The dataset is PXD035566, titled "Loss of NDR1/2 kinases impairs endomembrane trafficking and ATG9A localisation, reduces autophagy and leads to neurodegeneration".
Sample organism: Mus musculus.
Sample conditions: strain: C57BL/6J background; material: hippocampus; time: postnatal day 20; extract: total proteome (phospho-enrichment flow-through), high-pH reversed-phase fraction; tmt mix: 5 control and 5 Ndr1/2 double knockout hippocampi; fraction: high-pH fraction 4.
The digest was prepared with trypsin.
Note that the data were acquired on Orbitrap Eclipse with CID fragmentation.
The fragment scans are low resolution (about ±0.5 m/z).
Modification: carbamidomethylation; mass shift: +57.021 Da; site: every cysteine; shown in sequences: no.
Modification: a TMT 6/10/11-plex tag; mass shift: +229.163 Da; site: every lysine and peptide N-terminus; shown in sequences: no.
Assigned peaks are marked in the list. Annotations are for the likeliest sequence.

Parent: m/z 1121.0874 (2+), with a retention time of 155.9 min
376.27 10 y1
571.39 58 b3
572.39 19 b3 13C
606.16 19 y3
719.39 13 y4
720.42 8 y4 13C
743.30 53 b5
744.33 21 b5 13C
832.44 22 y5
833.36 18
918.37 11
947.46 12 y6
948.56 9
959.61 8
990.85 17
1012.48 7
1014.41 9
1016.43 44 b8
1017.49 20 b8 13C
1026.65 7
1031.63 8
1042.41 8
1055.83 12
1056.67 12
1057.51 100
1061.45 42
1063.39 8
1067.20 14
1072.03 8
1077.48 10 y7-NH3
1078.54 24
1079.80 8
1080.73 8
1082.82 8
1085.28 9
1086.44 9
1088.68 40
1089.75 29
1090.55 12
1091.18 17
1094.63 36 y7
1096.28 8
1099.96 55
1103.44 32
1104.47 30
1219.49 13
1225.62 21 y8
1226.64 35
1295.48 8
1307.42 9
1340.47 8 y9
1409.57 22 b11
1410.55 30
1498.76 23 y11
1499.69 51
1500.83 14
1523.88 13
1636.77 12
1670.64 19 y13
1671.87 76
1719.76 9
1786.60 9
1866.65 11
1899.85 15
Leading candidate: IIDGDGTDMFDIITEK
Probability: 99%
Modifications: only the fixed ones; Formula: C93[13C]8H163N19[15N]2O33S; Monoisotopic mass: 2240.1652 Da; Matched intensity: 33%; Bond coverage: 10 of 15; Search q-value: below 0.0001; Protein: Cadherin-10 (Cdh10, P70408); Residues: 308-323; Residues the ladder does not order: I1-D3, G4-D5, G6-T7, T14-E15